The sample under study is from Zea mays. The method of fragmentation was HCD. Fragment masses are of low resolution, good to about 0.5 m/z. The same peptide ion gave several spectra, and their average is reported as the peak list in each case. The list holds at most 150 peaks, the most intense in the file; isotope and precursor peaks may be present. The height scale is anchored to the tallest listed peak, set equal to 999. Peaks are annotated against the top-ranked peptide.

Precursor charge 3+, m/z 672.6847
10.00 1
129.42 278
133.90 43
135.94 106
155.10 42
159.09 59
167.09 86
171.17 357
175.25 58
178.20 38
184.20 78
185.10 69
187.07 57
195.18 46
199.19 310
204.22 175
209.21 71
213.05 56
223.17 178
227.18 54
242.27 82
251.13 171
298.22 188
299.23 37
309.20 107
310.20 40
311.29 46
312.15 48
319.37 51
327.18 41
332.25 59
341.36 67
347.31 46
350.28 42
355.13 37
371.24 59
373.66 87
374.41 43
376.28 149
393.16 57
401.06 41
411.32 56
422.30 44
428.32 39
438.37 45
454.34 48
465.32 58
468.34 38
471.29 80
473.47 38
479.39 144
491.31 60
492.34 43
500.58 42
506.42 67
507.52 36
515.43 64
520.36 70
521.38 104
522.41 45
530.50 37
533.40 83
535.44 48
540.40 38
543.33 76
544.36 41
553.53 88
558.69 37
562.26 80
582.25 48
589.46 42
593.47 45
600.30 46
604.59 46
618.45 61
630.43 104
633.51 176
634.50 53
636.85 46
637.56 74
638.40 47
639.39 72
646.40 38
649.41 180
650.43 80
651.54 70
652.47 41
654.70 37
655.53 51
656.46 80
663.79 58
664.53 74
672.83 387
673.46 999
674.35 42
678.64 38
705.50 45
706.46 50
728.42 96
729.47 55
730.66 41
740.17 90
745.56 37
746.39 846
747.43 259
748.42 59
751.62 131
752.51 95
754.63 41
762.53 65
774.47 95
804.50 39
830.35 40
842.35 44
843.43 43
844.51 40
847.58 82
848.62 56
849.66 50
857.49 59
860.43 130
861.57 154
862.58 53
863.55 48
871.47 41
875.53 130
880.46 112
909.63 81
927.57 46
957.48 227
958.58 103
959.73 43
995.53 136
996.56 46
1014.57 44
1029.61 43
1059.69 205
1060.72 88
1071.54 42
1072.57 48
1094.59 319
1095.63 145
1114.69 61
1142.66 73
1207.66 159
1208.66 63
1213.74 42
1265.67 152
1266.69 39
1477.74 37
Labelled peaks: y2 +GK at 204.22, y4 +GD at 376.28, y5 +D at 491.31, y6 +A at 562.26, y7 +S at 649.41, y8 +P at 746.39, y8(2+) at 373.66, y9 +N at 860.43, y10 +P at 957.48, y10(2+) at 479.39, y11 +N at 1071.54, y13 +PP at 1265.67, y13(2+) at 633.51, y15 +PD at 1477.74, y18(2+) +VLK at 909.63, b2 +VV at 199.19, b3 +V at 298.22, b4 +L at 411.32, b7 +KPD at 751.62, b10 +PPN at 1059.69, b6-H2O at 618.45, a2 at 171.17, b10-H2O(2+) or b5-H2O at 521.38, y7 M+1 at 650.43, y8 M+1 at 747.43, y10 M+1 at 958.58, b10 M+1 at 1060.72, y13 M+1 at 1266.69
Leading candidate: VVVLKPDPPNPNPSADGDGK
Estimated probability: 99%
Other candidates: none found
Modifications: none; Molecular formula: C88H142N24O30; Calculated mass: 2015.0324 Da; Stretches of unproven order: P6-D7, G17-D18, G19-K20